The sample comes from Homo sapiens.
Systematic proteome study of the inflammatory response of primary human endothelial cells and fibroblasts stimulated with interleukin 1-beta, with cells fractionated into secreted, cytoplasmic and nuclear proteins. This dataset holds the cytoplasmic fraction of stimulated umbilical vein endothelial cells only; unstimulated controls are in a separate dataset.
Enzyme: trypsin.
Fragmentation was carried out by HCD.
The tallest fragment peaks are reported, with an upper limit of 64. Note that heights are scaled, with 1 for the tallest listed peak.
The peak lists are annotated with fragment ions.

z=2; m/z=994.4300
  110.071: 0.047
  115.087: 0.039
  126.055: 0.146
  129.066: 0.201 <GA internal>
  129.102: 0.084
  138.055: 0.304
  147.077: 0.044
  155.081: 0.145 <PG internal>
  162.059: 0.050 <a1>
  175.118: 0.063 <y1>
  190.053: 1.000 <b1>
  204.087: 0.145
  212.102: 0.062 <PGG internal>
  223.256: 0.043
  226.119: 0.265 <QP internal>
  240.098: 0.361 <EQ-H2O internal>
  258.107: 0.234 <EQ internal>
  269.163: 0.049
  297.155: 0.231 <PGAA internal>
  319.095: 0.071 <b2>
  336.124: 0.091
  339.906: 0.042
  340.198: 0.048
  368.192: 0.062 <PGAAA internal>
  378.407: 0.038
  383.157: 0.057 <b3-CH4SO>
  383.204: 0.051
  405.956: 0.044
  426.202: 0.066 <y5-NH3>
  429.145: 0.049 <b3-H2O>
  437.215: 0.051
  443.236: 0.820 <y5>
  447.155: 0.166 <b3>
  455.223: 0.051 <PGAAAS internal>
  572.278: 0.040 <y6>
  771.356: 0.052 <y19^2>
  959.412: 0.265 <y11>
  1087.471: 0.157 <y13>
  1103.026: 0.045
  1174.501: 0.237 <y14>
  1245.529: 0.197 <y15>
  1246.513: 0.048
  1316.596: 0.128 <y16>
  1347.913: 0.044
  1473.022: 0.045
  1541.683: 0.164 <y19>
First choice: [Acetyl]-M[Oxidation]EQPGAAASGAGGGSEEPGGGR
How sure: 0.90
Modifications: acetylation on the N-terminus and oxidation on M1; Calculated mass: 1986.8337 Da; Mass error: +5.9 ppm; Bonds covered: 11 of 21; Protein match: Protein diaphanous homolog 2 (DIAPH2, O60879); Protein positions: 1-22; Organism: Homo sapiens; Observed mass: 1986.845 Da; Residues whose order the peaks leave open: P4-A6, G10-A11, G12-E16, P18-G21